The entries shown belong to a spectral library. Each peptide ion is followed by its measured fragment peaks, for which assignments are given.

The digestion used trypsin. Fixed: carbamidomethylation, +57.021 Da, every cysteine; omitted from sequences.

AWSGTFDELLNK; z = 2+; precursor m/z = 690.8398
120.087 | 3%
129.106 | 2%
130.067 | 3%
157.133 | 3%
175.123 | 3%
185.110 | 2%
199.110 | 2%
211.147 | 3%
212.098 | 3%
230.124 | 16%
235.114 | 8%
258.127 | 29% [b(2)+]
268.165 | 6%
269.182 | 3%
305.170 | 2%
327.137 | 3%
334.175 | 5%
340.187 | 5%
345.158 | 4% [b(3)+]
381.256 | 8%
384.163 | 6% [b(4)-H2O+]
468.774 | 5%
487.302 | 9%
508.205 | 3%
524.793 | 5%
553.271 | 9% [y(10)-H2O++]
559.774 | 11%
576.275 | 3%
616.365 | 9% [y(5)+]
635.269 | 6%
645.366 | 6%
672.841 | 4%
681.838 | 16% [p-H2O++]
731.390 | 10% [y(6)+]
838.471 | 10%
839.485 | 1%
859.954 | 8%
878.445 | 14% [y(7)+]
892.462 | 26%
892.483 | 5%
897.501 | 5%
909.489 | 6%
979.498 | 11% [y(8)+]
984.542 | 3%
999.573 | 21%
1021.481 | 3%
1036.538 | 19% [y(9)+]
1049.604 | 1%
1105.551 | 17% [y(10)-H2O+]
1118.518 | 8%
1123.559 | 100% [y(10)+]
1125.583 | 3%
1147.630 | 8%
1155.655 | 3%
1161.682 | 3%
1189.640 | 2%
1205.670 | 6%
1207.507 | 2%
1215.698 | 3%
1216.630 | 5%
1380.303 | 7%
1380.683 | 24% [p+]
1477.241 | 6%
1557.767 | 1%
Confidence: very high, 99%

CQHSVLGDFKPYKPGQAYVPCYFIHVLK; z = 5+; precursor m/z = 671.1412
110.077 | 11%
120.079 | 15% [immonium F]
129.105 | 45%
136.078 | 28% [immonium Y]
209.143 | 16%
230.101 | 14%
233.133 | 11%
234.141 | 9%
237.137 | 15% [internal HV]
251.148 | 9%
258.096 | 18%
276.167 | 23%
283.143 | 15% [internal PGQ]
350.218 | 21% [internal IHV]
354.178 | 14% [internal PGQA]
398.221 | 25% [internal FIH]
426.152 | 13% [b(3)+]
463.306 | 11% [internal IHVL]
489.237 | 9%
496.323 | 38% [y(4)+]
497.294 | 20%
513.194 | 12% [b(4)+]
543.284 | 9%
568.223 | 15% [internal PCYF]
594.247 | 18% [b(5)-H2O+]
609.283 | 11%
609.420 | 36% [y(5)+]
610.393 | 14%
612.258 | 28% [b(5)+]
622.165 | 15%
645.334 | 10%
658.300 | 15%
660.346 | 16%
708.320 | 9% [b(6)-NH3+]
720.356 | 11%
725.352 | 26% [b(6)+]
742.399 | 10%
744.407 | 11%
756.470 | 71% [y(6)+]
782.382 | 9%
811.728 | 9% [b(21)+++]
818.373 | 13% [internal PCYFIH]
826.425 | 9%
879.376 | 21% [b(8)-H2O+]
897.389 | 72% [b(8)+]
905.469 | 39%
917.428 | 11%
919.537 | 42% [y(7)+]
920.487 | 47%
993.559 | 15%
1004.524 | 50%
1016.495 | 10%
1027.422 | 10% [b(9)-NH3+]
1030.509 | 15% [b(18)-NH3++]
1044.470 | 29% [b(9)+]
1079.579 | 32% [y(8)+]
1092.609 | 14%
1146.267 | 19%
1172.537 | 11% [b(10)+]
1176.625 | 100% [y(9)+]
2076.988 | 14% [b(18)+]
2176.075 | 11% [b(19)+]
2176.091 | 24%
3351.734 | 39%
Confidence: very high, 99%

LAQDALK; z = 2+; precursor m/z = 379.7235
129.102 | 2% [y(1)-H2O+]
130.086 | 1% [y(1)-NH3+]
147.113 | 7% [y(1)+]
157.136 | 18% [a(2)+]
171.151 | 4%
185.131 | 15% [b(2)+]
187.108 | 2%
199.147 | 3%
200.107 | 1%
215.121 | 1% [y(4)-NH3++]
227.065 | 1%
244.094 | 3% [internal QD]
258.147 | 2%
260.198 | 5% [y(2)+]
276.155 | 2%
286.137 | 1%
297.117 | 2%
298.102 | 2%
300.152 | 2%
313.185 | 1% [b(3)+]
315.132 | 11% [internal AQD]
323.181 | 2% [y(6)++]
331.232 | 9% [y(3)+]
338.194 | 1%
358.189 | 2%
359.222 | 1%
362.195 | 2%
374.212 | 3%
382.216 | 1%
383.202 | 2%
386.168 | 6% [internal AQDA]
389.248 | 1%
400.213 | 2%
410.206 | 1% [b(4)-H2O+]
411.190 | 1% [b(4)-NH3+]
413.237 | 1%
428.215 | 5% [b(4)+]
431.252 | 1%
446.261 | 21% [y(4)+]
454.226 | 3%
471.259 | 3% [a(5)+]
475.266 | 2%
482.235 | 2%
499.256 | 4% [b(5)+]
531.327 | 1%
543.275 | 1%
544.316 | 4%
546.299 | 2%
554.329 | 1%
556.313 | 8% [y(5)-H2O+]
557.293 | 26% [y(5)-NH3+]
561.288 | 40%
574.321 | 89% [y(5)+]
574.332 | 1%
576.300 | 2%
610.332 | 2%
612.329 | 2% [b(6)+]
628.336 | 4% [y(6)-NH3+]
645.358 | 95% [y(6)+]
647.342 | 2%
660.358 | 13%
741.397 | 4%
755.950 | 2%
758.447 | 100% [p+]
Confidence: very high, 98%

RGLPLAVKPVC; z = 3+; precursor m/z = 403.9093
129.063 | 20%
129.099 | 37%
130.074 | 62%
147.109 | 12%
159.087 | 55%
187.144 | 17%
212.636 | 30% [b(4)++]
228.132 | 17%
251.142 | 15%
269.123 | 40%
271.118 | 15%
273.133 | 21%
275.212 | 41%
287.135 | 36%
299.220 | 34% [a(3)+]
310.118 | 28%
327.210 | 75% [b(3)+]
375.168 | 49% [y(3)+]
384.170 | 24%
400.217 | 20%
406.249 | 13% [b(4)-H2O+]
438.203 | 30%
448.257 | 20%
456.276 | 59%
483.596 | 15%
489.594 | 40%
495.299 | 18%
497.237 | 31%
503.269 | 27% [y(4)+]
522.281 | 17%
536.302 | 17%
537.350 | 87% [b(5)+]
579.344 | 42%
584.319 | 80%
597.810 | 17%
598.331 | 19%
602.331 | 47% [y(5)+]
606.836 | 23%
608.381 | 30% [b(6)+]
617.380 | 20%
637.320 | 20%
650.398 | 13%
654.360 | 38%
673.377 | 71% [y(6)+]
682.347 | 13%
690.369 | 12%
697.406 | 32%
707.464 | 18% [b(7)+]
713.392 | 8%
724.487 | 12%
765.417 | 10%
786.442 | 12% [y(7)+]
810.481 | 78%
823.415 | 9%
835.550 | 8% [b(8)+]
893.526 | 27%
911.519 | 23%
912.521 | 45%
912.543 | 8%
1031.669 | 15% [b(10)+]
1097.612 | 100%
1211.647 | 27%
1308.696 | 12%
1593.884 | 20%
Confidence: very high, 99%